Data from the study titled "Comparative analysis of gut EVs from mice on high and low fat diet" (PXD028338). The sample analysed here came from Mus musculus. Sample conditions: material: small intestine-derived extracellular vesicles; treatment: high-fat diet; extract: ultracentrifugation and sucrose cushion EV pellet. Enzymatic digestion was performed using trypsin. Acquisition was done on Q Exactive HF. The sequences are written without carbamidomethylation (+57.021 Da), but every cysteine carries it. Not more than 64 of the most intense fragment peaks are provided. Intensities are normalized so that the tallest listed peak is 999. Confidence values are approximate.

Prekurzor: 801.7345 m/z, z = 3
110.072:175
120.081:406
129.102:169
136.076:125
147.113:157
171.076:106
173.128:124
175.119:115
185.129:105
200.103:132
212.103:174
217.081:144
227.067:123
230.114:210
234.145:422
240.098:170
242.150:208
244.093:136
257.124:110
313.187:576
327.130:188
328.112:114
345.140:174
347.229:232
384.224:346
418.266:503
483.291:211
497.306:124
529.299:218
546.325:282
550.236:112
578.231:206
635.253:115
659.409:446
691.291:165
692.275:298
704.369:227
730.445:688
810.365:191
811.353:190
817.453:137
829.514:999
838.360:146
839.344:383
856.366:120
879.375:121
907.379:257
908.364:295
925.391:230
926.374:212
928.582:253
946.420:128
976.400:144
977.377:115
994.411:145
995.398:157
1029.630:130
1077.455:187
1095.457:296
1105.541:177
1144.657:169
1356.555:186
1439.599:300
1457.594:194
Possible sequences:
1. QQNSHGGFSSTQDTVVALQALSK (confidence 99%)
Monoisotopic mass: 2402.1826 Da
Precursor mass error: -0.4 ppm
Bonds covered: 13 of 22
Source protein: Pregnancy zone protein (Pzp, Q61838)
Protein's organism: Mus musculus
Order not fixed by the main ion series: N3-F8, S9-Q12
Ions assigned: 110.072: immonium H, 120.081: immonium F, 129.102: y1-H2O, 147.113: y1, 185.129: AL internal, 200.103: QA internal, 212.103: TQ-H2O internal, 217.081: DT internal, 230.114: TQ internal, 234.145: y2, 240.098: b2-NH3, 242.150: LQ internal, 244.093: QD internal, 257.124: b2, 313.187: ALQ internal, 327.130: TQD-H2O internal, 345.140: TQD internal, 347.229: y3, 384.224: ALQA internal, 418.266: y4, 529.299: y5-NH3, 546.325: y5, 578.231: b5-NH3, 635.253: b6-NH3, 659.409: y6, 691.291: b7-H2O, 692.275: b7-NH3, 730.445: y7, 829.514: y8, 838.360: b8-H2O, 839.344: b8-NH3, 856.366: b8, 925.391: b9-H2O, 926.374: b9-NH3, 928.582: y9, 1029.630: y10, 1144.657: y11, 1356.555: b13-H2O, 1457.594: b14-H2O